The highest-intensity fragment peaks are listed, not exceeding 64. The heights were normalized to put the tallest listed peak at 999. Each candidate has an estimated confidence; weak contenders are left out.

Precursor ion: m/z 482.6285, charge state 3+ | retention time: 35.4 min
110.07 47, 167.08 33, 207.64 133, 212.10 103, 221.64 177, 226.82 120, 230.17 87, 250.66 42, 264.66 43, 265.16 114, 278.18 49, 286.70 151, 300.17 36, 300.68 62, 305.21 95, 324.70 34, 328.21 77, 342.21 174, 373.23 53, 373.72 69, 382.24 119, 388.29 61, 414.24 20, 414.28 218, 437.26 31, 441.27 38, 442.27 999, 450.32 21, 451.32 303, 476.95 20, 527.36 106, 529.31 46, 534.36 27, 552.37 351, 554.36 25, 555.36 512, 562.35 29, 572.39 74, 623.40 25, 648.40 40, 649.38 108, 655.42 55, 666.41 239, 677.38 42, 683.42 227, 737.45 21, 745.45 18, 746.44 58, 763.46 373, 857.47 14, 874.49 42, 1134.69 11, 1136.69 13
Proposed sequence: [TMTpro]-HLQPNTK[TMTpro] (likely, 70%) / [TMTpro]-HIQPNTK[TMTpro] (unlikely, 30%)
The sequence fits with Ile and with Leu.
Neutral mass: 1444.864 Da
Ions assigned (top candidate):
451.32 y1+
552.37 y2+
666.41 y3+
763.46 y4+
382.24 y4++
442.27 b1+
221.64 b1++
555.36 b2+
278.18 b2++
683.42 b3+
342.21 b3++
534.36 y2-H2O+
648.40 y3-H2O+
649.38 y3-NH3+
324.70 y3-H2O++
745.45 y4-H2O+
746.44 y4-NH3+
373.23 y4-H2O++
373.72 y4-NH3++
874.49 y5-NH3+
437.26 y5-H2O++
414.28 a1+
527.36 a2+
655.42 a3+
476.95 p-NH3+++
212.10 internal PN
110.07 imm H
305.21 intact tag

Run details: Protein digestion was performed with trypsin. Note that the instrument was Orbitrap Fusion Lumos.